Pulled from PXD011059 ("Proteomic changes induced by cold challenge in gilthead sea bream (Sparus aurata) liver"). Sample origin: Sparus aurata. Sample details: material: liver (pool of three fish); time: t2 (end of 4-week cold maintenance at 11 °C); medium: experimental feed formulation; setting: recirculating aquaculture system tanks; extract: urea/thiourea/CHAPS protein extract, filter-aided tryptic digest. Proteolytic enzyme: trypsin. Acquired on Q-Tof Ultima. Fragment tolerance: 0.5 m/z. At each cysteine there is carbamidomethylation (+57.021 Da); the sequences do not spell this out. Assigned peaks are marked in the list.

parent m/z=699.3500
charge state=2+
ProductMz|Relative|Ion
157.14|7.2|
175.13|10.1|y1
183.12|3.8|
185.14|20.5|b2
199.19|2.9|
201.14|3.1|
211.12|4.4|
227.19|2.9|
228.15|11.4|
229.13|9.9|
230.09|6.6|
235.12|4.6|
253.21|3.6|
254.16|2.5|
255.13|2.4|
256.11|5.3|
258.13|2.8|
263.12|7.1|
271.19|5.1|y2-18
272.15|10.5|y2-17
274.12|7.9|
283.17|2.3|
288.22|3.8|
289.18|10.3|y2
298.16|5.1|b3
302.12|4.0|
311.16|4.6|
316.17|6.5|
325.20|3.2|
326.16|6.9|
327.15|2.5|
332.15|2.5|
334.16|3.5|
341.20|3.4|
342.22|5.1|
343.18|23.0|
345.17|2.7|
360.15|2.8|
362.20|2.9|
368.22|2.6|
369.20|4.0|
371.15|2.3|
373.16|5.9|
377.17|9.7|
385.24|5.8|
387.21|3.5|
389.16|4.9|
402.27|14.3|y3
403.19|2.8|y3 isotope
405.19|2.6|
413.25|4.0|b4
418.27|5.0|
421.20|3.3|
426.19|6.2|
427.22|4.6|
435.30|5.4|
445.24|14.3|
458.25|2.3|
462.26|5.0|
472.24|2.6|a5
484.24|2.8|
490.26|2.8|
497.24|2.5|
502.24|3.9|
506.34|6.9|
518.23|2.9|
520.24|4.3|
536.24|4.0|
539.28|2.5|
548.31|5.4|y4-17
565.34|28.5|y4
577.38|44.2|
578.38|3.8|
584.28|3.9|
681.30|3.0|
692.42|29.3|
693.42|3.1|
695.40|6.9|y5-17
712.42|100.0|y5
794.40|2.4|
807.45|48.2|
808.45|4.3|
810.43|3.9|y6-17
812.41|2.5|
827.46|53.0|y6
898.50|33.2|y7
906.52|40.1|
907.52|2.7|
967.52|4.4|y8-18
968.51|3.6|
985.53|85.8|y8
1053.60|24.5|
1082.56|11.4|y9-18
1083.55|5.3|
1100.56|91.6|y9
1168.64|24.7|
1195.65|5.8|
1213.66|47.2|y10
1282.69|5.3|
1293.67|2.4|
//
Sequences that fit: {"ALLDSADFYINR": "confident, 99%"}
Formula: C63H96N16O20; Mass error: -9.5 ppm; Matched intensity: 50%; Backbone bonds with an ion: 10 of 11; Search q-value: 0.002; Protein: Formimidoyltransferase-cyclodeaminase (FTCD, A0A671YZ77); Protein positions: 277-288; Taxon: Sparus aurata; Measured neutral mass: 1396.685 Da; Order taken from the database: A1-L2